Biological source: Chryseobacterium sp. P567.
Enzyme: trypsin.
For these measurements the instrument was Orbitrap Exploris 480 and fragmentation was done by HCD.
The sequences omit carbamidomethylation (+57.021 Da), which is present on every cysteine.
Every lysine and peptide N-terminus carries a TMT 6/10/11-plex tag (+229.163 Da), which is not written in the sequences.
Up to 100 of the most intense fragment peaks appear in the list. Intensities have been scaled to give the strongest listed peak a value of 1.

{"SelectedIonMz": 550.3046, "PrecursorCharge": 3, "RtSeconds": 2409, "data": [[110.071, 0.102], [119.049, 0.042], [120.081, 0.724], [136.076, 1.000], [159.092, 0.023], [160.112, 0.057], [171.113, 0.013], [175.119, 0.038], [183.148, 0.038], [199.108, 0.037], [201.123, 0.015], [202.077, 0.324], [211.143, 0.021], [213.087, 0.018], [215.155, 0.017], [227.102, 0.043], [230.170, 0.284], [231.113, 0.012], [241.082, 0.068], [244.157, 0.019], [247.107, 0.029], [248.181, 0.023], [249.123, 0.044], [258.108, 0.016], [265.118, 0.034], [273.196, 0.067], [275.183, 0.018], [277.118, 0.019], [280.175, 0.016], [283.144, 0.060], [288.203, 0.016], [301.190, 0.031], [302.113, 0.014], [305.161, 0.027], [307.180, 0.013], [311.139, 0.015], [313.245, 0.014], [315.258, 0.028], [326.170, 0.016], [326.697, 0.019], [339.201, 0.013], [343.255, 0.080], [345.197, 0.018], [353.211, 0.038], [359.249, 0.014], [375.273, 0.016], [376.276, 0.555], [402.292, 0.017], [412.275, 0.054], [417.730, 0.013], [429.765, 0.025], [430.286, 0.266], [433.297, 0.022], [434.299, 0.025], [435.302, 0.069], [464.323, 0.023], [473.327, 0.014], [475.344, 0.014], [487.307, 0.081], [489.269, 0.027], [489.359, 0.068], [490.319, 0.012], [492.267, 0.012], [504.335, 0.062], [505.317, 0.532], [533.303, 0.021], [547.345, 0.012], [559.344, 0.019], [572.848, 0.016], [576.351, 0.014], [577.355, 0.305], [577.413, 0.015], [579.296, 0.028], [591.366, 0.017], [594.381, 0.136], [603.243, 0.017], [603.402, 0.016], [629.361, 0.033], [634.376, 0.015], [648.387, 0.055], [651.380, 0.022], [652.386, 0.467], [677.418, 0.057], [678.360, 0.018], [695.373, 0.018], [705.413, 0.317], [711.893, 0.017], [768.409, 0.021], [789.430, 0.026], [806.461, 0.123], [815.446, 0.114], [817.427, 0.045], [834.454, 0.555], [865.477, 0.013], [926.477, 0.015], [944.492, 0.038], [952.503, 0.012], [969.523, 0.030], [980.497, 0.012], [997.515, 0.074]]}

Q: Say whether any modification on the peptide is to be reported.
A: Nope.

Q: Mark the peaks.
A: {"imm F": 120.081, "imm Y": 136.076, "intact tag": 230.170, "y2-H2O^2": 244.157, "int FE-CO": 249.123, "int QE": 258.108, "int FE": 277.118, "int YF-CO": 283.144, "int YF": 311.139, "a1": 315.258, "y3^2": 326.697, "b1": 343.255, "y1-NH3": 359.249, "y1": 376.276, "a2": 402.292, "b2-H2O": 412.275, "b2": 430.286, "y2-H2O": 487.307, "y2": 505.317, "b3-H2O": 559.344, "b3": 577.355, "y3-H2O": 634.376, "y3": 652.386, "a4": 677.418, "b4": 705.413, "a5": 806.461, "y4": 815.446, "b5-NH3": 817.427, "b5": 834.454, "y5-H2O": 926.477, "y5": 944.492, "a6": 969.523, "b6-NH3": 980.497, "b6": 997.515}

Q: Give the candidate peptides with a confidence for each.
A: LSFQEYFEK - confident